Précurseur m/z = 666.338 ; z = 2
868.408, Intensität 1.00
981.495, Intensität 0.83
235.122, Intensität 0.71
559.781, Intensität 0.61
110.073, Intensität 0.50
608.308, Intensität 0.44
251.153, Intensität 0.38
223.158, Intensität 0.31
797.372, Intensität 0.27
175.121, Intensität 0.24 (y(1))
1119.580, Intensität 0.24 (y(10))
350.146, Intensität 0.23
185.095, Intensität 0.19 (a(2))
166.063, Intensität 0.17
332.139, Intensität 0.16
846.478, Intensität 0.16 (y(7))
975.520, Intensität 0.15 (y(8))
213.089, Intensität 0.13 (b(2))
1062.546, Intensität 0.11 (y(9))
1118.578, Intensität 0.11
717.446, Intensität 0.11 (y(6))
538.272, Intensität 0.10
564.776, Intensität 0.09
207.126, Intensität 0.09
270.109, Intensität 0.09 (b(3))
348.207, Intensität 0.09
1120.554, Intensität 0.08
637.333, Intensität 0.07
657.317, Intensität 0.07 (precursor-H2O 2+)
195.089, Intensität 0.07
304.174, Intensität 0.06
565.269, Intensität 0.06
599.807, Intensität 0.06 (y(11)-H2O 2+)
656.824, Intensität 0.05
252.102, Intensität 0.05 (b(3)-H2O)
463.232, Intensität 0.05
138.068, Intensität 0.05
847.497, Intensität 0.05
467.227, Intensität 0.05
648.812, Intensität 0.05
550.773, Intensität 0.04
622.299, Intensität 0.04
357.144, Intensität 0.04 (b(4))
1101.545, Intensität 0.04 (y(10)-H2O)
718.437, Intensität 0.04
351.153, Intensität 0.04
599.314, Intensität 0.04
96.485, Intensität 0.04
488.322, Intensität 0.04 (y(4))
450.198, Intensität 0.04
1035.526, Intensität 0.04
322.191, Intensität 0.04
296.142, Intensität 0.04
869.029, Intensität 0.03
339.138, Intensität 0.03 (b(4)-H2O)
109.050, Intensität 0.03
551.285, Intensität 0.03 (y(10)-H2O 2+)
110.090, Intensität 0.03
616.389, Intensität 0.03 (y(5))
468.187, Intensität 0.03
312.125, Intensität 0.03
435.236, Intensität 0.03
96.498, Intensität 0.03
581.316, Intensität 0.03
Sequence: DPGSEETQTLVR
Reliability: firm, 99%
Could also be: nothing close
Modifications: none | Monoisotopic mass: 1330.6365 Da | Cleavages seen: 8 of 11 | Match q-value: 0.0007 | Source protein: Elongation factor 1-gamma (EEF1G, P26641) | Protein's organism: Homo sapiens | Neutral mass: 1330.661 Da

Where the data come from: In terms of species, the sample is from Homo sapiens. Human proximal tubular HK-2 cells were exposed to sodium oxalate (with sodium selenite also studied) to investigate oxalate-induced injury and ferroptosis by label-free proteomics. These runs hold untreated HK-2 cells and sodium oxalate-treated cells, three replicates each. Experimental condition: strain: HK-2; material: cells. For digestion, trypsin was used. Instrument used: Q Exactive. Fragmentation used: HCD.